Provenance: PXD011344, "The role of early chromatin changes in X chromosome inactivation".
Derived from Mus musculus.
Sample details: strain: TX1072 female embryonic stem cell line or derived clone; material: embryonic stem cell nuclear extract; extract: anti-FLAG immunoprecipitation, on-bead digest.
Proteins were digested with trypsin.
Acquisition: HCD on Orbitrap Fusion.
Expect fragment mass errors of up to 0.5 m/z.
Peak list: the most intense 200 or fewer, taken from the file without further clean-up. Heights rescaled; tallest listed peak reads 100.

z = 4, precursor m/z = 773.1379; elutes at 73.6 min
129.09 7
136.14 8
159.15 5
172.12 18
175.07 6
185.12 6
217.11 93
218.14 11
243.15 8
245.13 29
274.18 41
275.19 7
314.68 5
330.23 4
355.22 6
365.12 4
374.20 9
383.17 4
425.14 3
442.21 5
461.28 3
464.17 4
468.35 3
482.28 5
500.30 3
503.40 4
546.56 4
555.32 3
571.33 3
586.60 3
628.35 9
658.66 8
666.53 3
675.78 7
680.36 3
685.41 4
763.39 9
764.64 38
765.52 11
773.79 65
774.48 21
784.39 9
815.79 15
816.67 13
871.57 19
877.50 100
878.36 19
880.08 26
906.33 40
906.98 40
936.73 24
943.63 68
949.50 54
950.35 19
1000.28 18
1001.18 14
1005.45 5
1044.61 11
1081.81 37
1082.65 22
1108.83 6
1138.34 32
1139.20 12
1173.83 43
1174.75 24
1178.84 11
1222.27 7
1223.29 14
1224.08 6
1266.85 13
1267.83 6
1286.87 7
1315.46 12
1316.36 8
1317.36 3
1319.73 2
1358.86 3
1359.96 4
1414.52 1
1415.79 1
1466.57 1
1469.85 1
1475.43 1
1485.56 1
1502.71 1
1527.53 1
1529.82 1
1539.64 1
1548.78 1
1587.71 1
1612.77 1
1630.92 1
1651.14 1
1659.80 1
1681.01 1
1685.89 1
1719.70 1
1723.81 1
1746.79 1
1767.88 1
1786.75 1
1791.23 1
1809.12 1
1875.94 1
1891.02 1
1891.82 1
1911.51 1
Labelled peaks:
175.07 → y(1)
274.18 → y(2)
503.40 → y(4)
764.64 → y(12)^2
943.63 → y(15)^2
1000.28 → y(16)^2
1081.81 → y(17)^2
1138.34 → y(18)^2
1173.83 → y(19)^2
1223.29 → y(20)^2
1266.85 → y(21)^2
1315.46 → y(22)^2
877.50 → y(22)^3
1358.86 → y(23)^2
906.33 → y(23)^3
949.50 → y(24)^3
245.13 → b(2)
374.20 → b(3)
461.28 → b(4)
217.11 → a(2)
136.14 → imm Y
Peptide candidates:
#1 MLESPSVAIYIKDDSRNVYYELNDVR | high, 99%
Modifications: none | Elemental formula: C136H213N35O45S | Calculated monoisotopic mass: 3088.5176 Da | Error: +1.6 ppm | Share of listed intensity explained: 52% | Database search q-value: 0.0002